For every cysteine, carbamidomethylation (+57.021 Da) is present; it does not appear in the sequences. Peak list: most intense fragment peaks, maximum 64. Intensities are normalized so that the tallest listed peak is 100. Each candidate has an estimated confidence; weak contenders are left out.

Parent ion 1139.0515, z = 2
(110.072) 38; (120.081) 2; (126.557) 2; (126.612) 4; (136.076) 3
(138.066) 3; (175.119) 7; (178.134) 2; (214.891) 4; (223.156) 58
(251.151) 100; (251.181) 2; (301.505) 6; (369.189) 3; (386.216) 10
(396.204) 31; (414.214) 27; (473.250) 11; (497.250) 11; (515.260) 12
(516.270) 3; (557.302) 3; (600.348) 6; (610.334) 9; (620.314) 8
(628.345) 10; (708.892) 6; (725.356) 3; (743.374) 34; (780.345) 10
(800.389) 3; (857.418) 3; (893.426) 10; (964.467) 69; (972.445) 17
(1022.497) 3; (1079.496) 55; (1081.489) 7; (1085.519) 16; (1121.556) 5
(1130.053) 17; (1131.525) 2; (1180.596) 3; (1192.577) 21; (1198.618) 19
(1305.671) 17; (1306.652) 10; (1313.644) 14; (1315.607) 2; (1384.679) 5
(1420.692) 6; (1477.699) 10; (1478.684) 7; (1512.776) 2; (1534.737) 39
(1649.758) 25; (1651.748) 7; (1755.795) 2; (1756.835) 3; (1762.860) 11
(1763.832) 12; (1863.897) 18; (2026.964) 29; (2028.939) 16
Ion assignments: y_1 +R at 175.119, y_3 +PN at 386.216, y_4 +S at 473.250, y_5 +F at 620.314, y_6 +C at 780.345, y_7 +L at 893.426, y_8 +A at 964.467, y_9 +N(+0.98) at 1079.496, y_10 +I at 1192.577, y_11 +I at 1305.671, y_12 +D at 1420.692, y_13 +G at 1477.699, y_14 +G at 1534.737, y_15 +D at 1649.758, y_16 +L at 1762.860, y_17 +T at 1863.897, y_18 +Y at 2026.964, b_2 +HL at 251.151, b_3 +Y at 414.214, b_4 +T at 515.260, b_5 +L at 628.345, b_6 +D at 743.374, b_7 +G at 800.389, b_8 +G at 857.418, b_9 +D at 972.445, b_10 +I at 1085.519, b_11 +I at 1198.618, b_12 +N(+0.98) at 1313.644, b_13 +A at 1384.679, y_3-NH3 at 369.189, b_3-H2O at 396.204, b_4-H2O at 497.250, b_5-H2O at 610.334, b_6-H2O at 725.356, b_11-H2O at 1180.596, a_2 at 223.156, a_5 at 600.348, prec-H2O²⁺ at 1130.053, imm H at 110.072, imm F at 120.081, imm Y at 136.076
Top hit: HLYTLDGGDIIN(+0.98)ALCFSPNR
Certainty: 99%
Mods: deamidation on N12; Formula: C100H153N27O32S; Calculated monoisotopic mass: 2276.0896 Da; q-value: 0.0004; Precursor neutral mass: 2276.088 Da; Residues the ladder does not order: H1-L2, P18-N19

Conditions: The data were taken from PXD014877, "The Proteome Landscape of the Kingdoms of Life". Conditions of this sample: organism: Gallus gallus; fraction: high-pH fraction 7. Digestion of the proteins employed trypsin. Mass spectrometer: Q Exactive. Fragmentation method: HCD.